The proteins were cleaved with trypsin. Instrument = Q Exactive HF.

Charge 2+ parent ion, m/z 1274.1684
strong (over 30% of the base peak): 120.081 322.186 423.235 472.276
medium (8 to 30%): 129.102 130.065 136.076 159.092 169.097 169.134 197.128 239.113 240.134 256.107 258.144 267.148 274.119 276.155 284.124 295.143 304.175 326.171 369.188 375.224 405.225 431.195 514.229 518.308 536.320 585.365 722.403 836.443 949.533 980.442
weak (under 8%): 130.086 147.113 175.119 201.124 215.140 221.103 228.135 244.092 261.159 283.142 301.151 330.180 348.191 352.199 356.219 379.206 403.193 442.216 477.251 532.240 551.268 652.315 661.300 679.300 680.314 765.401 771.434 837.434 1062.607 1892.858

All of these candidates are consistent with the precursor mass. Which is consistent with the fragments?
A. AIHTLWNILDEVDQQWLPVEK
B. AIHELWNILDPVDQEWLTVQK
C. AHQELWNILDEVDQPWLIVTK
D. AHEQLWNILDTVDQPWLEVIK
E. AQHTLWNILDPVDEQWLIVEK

A.

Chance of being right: 99%
Interpreted peaks: y1 +K (147.113); y2 +E (276.155); y3 +V (375.224); y4 +P (472.276); y5 +L (585.365); y6 +W (771.434); b3 +AIH (322.186); b4 +T (423.235); b5 +L (536.320); b6 +W (722.403); b7 +N (836.443); b8 +I (949.533); b9 +L (1062.607); y1-H2O (129.102); y1-NH3 (130.086); y2-H2O (258.144); b3-H2O (304.175); b4-H2O (405.225); b5-H2O (518.308); int. PV-CO (169.134); int. PV (197.128); int. TL (215.140); int. HT-H2O (221.103); int. NI (228.135); int. HT (239.113); int. DQ (244.092); int. PVE (326.171); int. IHT (352.199); immonium W (159.092)